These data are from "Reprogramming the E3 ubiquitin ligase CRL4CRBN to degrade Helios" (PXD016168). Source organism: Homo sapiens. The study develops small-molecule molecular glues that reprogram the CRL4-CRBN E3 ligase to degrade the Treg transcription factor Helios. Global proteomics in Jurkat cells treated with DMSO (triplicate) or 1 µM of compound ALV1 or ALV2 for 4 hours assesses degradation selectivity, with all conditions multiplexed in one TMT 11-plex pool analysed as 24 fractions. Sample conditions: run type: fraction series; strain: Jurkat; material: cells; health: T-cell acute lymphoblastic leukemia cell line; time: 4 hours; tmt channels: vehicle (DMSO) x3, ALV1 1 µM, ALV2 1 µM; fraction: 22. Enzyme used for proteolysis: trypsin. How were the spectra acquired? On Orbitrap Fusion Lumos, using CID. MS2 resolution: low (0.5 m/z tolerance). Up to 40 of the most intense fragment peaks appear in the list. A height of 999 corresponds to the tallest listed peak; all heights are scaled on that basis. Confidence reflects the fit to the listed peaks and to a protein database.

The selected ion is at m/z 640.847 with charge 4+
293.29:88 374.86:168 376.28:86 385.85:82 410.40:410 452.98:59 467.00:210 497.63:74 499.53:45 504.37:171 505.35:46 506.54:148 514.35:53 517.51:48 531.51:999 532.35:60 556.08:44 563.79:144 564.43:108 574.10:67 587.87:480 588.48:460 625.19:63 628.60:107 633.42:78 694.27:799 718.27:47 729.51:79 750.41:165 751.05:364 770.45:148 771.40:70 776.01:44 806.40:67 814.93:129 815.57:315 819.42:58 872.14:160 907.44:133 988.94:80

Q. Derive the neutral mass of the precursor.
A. The value is 2559.359 Da, the product of (m/z − 1.00728) and 4.

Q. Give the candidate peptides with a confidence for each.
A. [TMT6plex]-M[Oxidation]HAYALELLFDQLHEGAK[TMT6plex] (99%)

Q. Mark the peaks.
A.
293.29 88 b3++
374.86 168 b4++
376.28 86 y1
385.85 82 y5++
410.40 410 b5++
452.98 59 unknown
467.00 210 b6++
497.63 74 unknown
499.53 45 unknown
504.37 171 y3
505.35 46 y3 M+1
506.54 148 y7++
514.35 53 b2
517.51 48 unknown
531.51 999 b7++
532.35 60 unknown
556.08 44 unknown
563.79 144 y8++
564.43 108 unknown
574.10 67 unknown
587.87 480 b8++
588.48 460 unknown
625.19 63 unknown
628.60 107 y9-H2O++
633.42 78 y4
694.27 799 y10++
718.27 47 unknown
729.51 79 unknown
750.41 165 y11++
751.05 364 unknown
770.45 148 y5
771.40 70 y5 M+1
776.01 44 unknown
806.40 67 unknown
814.93 129 y12++
815.57 315 unknown
819.42 58 b5
872.14 160 unknown
907.44 133 y14++
988.94 80 unknown

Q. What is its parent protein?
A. Protein-L-isoaspartate(D-aspartate) O-methyltransferase (PCMT1, P22061), residues 64 to 81.

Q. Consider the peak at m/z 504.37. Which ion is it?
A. The ion observed at m/z 504.37 is y3. It represents the last 3 residues (GAK), charge 1+.

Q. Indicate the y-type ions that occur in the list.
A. y1, y3, y4, y5, y7, y8, y10, y11, y12 and y14.

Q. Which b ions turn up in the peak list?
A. b2, b3, b4, b5, b6, b7 and b8.